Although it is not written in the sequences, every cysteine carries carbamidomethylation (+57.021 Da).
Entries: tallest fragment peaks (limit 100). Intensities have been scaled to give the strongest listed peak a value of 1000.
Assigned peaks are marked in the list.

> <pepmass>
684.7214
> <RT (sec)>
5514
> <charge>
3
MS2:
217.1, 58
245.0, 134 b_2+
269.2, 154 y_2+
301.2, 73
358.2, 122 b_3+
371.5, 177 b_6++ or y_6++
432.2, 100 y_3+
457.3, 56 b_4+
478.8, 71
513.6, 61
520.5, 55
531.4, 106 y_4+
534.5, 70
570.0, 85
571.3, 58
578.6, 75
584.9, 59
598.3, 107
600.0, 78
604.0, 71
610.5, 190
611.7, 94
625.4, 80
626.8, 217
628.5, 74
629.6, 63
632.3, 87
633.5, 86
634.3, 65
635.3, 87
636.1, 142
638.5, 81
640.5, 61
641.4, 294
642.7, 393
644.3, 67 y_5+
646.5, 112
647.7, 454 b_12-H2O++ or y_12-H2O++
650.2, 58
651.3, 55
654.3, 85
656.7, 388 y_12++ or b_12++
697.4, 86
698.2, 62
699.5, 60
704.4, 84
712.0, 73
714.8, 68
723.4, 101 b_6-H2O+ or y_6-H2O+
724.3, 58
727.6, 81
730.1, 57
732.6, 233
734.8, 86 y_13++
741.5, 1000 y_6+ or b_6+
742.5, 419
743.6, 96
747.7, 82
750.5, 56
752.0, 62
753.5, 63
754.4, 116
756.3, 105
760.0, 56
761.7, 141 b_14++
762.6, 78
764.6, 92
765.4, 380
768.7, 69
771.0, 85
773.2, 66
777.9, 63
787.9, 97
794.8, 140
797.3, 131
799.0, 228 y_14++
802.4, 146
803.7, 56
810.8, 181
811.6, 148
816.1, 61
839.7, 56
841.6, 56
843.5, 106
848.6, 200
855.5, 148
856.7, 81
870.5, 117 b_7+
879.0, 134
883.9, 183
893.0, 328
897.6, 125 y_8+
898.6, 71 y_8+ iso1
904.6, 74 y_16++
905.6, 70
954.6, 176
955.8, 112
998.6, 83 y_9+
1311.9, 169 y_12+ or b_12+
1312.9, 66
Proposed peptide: DQ(+0.98)IVKRELATGVPIVYHL - 95%
Formula: C94H154N24O27
Share of listed intensity explained: 31%
Bonds covered: 11 of 17
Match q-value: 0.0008

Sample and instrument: The sample was taken from Schizosaccharomyces pombe OY26. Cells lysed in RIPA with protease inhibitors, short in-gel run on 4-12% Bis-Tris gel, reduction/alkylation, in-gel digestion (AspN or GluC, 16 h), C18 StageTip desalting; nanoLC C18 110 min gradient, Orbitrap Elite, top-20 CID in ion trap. Sample details: strain: oy26; material: whole cell lysate; extract: in-gel digest with AspN. The protease used was Asp-N. Recorded with CID fragmentation (instrument: LTQ Orbitrap Elite). Fragments were measured at unit resolution, so match them within 0.5 m/z.